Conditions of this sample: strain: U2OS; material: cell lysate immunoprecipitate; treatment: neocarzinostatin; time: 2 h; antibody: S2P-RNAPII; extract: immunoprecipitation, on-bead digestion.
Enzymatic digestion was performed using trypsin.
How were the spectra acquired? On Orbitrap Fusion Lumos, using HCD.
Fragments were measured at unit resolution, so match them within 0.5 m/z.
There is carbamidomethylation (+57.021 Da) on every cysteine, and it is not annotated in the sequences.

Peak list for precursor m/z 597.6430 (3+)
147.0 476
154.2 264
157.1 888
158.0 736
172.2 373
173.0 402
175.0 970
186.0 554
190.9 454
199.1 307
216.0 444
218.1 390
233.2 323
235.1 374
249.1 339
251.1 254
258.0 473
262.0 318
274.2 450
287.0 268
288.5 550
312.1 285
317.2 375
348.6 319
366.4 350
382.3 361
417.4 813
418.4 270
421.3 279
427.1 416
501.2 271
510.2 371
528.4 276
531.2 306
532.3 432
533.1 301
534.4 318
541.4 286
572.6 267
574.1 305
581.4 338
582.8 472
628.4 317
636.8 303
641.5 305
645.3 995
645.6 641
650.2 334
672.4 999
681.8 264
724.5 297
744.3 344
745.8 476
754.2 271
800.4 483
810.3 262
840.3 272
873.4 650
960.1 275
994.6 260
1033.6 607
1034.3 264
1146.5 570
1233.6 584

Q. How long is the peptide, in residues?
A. 15 amino acid residues.

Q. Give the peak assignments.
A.
175.0,y_1 +R
417.4,y_3 +LE
532.3,y_4 +D
873.4,y_7 +EVL
1033.6,y_8 +C
1233.6,y_10 +SI
681.8,y_11^2 +K
186.0,b_2 +NA
317.2,b_3 +M
157.1,y_1-H2O
287.0,y_2-NH3
574.1,y_9^2 or b_10^2
645.3,y_5 or b_6
744.3,y_6 or b_13^2
1146.5,y_9 or b_10
418.4,y_3 iso1

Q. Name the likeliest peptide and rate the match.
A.
- NAMLKSICEVLDLER, probability 99%

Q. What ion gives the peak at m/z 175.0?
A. The peak at m/z 175.0 is the ion y_1, which here means the last residue (R), charge 1+.

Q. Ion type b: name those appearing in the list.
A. b2 and b3.

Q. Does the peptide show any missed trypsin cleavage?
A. Cleavage was missed after K5, for a total of 1.

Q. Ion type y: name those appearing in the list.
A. y1, y3, y4, y7, y8, y10 and y11.